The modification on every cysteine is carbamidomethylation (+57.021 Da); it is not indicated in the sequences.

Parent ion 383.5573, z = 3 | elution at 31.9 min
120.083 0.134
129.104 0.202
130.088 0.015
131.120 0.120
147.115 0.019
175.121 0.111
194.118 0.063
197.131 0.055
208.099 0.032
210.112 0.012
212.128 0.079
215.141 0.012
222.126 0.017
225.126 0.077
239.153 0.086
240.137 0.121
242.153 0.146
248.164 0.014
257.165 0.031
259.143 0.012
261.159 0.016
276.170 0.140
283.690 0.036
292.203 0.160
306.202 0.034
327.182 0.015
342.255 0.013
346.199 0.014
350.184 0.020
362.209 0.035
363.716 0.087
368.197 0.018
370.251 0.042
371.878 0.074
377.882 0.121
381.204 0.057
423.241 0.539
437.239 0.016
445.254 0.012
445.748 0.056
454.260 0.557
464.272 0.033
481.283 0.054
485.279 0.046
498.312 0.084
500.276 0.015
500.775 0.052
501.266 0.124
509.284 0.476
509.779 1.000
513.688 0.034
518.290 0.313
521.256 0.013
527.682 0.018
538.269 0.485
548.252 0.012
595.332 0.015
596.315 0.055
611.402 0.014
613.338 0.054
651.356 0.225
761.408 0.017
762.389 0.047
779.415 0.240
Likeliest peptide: unassigned
Neutral mass: 1147.650 Da

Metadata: The sample derives from Homo sapiens. Enzymatic digestion was performed using trypsin. These are HCD spectra.